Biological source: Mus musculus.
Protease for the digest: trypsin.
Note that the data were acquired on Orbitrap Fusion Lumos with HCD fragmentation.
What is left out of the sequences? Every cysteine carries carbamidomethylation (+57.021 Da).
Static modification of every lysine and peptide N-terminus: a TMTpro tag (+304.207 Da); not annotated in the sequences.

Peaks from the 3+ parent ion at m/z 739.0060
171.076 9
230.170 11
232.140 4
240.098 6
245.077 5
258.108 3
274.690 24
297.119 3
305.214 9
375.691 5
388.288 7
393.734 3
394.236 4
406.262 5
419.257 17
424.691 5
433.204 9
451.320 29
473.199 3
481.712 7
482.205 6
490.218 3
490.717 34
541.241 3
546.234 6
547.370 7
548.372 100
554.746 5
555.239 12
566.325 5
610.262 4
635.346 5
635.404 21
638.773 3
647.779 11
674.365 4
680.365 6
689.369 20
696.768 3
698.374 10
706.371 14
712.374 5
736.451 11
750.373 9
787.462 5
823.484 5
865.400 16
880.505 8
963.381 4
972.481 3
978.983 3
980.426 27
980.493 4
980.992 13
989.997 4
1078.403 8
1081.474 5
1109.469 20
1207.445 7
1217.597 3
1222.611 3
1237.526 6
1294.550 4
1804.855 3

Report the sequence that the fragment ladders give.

The precursor sits at m/z 739.0060 with charge 3+, so the neutral mass is 2213.996 Da.

Reading the y ions from the C-terminus, with water plus a proton (19.018) as the start:
y1 451.320: +432.302 = K(+304.21)
y2 548.372: +97.052 = P
y3 635.404: +87.032 = S
y4 736.451: +101.047 = T
y5 823.484: +87.033 = S
y6 880.505: +57.021 = G
What is left from the last y ion to MH+: 1334.50 = a stretch of undetermined residues

b ladder (N-terminus first), start = proton (1.007):
b1 419.257: +418.250 = N with the terminal +304.21
b2 566.325: +147.068 = F
b 963.381: +397.056 = a stretch of undetermined residues
b 1078.403: +115.022 = D
b 1207.445: +129.042 = E

b 1207.445 plus y 880.505 differs from the neutral mass plus two protons by 128.06 = Q

Partial sequence: NF[gap 397.056]DEQGSTSPK.

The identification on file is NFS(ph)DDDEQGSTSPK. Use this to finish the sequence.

The gap of 397.056 is S(ph)DD, calculated 397.052.
Peptide mass: 2213.997 Da (calculated).

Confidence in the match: 99%
Fragment ions: 548.37 [y2], 451.32 [y1], 980.43 [b6-H3PO4], 274.69 [y2++], 635.40 [y3], 1109.47 [b7-H3PO4], 419.26 [b1], 865.40 [b5-H3PO4], 736.45 [y4], 305.21 [cleaved tag], 750.37 [b4-H3PO4], 880.51 [y6], 1078.40 [b6], 1207.45 [b7], 1237.53 [b8-H3PO4], 240.10 [internal-EQ-H2O], 566.33 [b2], 823.48 [y5], 635.35 [b3-H3PO4], 245.08 [internal-DE], 963.38 [b5], 1294.55 [b9-H3PO4], 258.11 [internal-EQ]